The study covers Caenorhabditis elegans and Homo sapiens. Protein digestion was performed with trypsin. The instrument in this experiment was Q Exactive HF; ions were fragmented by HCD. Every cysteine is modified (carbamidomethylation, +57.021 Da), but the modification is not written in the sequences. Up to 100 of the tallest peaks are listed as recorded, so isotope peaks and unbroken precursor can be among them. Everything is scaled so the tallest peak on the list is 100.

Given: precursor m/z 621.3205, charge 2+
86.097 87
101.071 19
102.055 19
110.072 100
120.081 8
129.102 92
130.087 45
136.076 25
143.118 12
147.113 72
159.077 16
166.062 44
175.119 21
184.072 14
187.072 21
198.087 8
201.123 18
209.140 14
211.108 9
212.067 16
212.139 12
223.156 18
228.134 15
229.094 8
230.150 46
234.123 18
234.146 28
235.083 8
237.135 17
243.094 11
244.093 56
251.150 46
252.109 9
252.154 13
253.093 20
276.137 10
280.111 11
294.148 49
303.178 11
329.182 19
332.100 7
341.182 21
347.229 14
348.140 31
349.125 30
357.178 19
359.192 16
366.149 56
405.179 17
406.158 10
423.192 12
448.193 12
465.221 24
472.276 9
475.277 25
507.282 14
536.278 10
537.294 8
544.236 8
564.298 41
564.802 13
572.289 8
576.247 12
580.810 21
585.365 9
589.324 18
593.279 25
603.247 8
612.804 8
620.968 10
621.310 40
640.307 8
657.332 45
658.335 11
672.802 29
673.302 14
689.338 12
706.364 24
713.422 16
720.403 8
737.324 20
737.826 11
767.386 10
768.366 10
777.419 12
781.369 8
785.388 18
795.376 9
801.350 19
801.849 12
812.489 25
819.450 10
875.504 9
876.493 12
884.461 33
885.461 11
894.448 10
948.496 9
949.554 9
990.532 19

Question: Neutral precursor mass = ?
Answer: Computed: 1240.626 Da. Method: (m/z − 1.00728) × 2.

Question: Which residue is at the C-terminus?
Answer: Lysine, K.

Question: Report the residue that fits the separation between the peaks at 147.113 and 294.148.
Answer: The gap equals 147.035 and corresponds to methionine (M) with oxidation, which has a residue mass of 147.035.

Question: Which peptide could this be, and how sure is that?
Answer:
1. NNHVQLLEM[Oxidation]K (high)

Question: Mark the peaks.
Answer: immonium L/I 86.097, immonium Q 101.071, immonium E 102.055, immonium H 110.072, y1-H2O 129.102, y1-NH3 130.087, y1 147.113, b2-NH3 212.067, b2 229.094, y2-CH4SO 230.150, y2-H2O 276.137, y2 294.148, b3-H2O 348.140, b3-NH3 349.125, y3-CH4SO 359.192, b3 366.149, y3-H2O 405.179, y3 423.192, b4-NH3 448.193, b4 465.221, y4-CH4SO 472.276, y8-CH4SO++ 475.277, y8++ 507.282, y4 536.278, y9++ 564.298, y9++ isotope 564.802, b5-NH3 576.247, y5-CH4SO 585.365, parent-CH4SO++ 589.324, b5 593.279, parent-NH3++ 612.804, b6-NH3 689.338, b6 706.364, y6-CH4SO 713.422, y6 777.419, y7-CH4SO 812.489, b7 819.450, y7 876.493, b8 948.496, y8-CH4SO 949.554

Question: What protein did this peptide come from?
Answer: V-type proton ATPase 116 kDa subunit a 3 (vha-6, G5EGP4, Caenorhabditis elegans), residues 120 to 129.